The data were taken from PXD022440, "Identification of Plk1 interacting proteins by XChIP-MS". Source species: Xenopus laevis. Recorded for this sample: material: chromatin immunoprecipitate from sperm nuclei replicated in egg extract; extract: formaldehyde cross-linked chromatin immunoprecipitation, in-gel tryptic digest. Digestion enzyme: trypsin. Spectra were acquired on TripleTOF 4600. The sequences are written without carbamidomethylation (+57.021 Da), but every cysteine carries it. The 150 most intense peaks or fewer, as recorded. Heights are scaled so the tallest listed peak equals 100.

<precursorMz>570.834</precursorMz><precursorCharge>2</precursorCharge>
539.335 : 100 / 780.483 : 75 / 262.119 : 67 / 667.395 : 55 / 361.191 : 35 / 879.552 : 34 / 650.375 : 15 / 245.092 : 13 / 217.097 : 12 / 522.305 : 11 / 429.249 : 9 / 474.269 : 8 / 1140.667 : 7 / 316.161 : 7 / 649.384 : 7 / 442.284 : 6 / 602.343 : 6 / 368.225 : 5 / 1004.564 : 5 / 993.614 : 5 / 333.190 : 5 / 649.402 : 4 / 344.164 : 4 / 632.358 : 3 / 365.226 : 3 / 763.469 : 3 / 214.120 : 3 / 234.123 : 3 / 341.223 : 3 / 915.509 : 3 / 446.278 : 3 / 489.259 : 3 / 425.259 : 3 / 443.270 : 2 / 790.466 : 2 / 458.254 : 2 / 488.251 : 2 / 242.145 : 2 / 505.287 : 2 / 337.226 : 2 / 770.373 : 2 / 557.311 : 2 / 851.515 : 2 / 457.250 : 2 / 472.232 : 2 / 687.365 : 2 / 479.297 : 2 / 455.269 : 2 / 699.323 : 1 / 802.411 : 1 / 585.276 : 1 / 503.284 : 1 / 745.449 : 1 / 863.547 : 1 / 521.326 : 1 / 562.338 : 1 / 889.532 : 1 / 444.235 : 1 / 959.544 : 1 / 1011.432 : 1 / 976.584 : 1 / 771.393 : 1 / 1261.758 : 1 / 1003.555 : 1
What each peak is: y4+ (442.284); y5+ +P (539.335); y6+ +Q (667.395); y7+ +I (780.483); y8+ +V (879.552); b2+ +FN (262.119); b3+ +V (361.191); b4+ +I (474.269); b5+ +Q (602.343); y4-NH3+ (425.259); y5-NH3+ (522.305); y6-NH3+ (650.375); b2-NH3+ (245.092); b3-NH3+ (344.164); b4-NH3+ (457.250); a2+ (234.123); a3+ (333.190); a4+ (446.278); parent+ (1140.667); int NV (214.120); int VIQ (341.223); int NVIQ (455.269)
Assignment: FNVIQPGPIR
ID confidence: 0.99
PTMs: none
Calculated monoisotopic mass: 1139.6451 Da
Share of listed intensity explained: 81%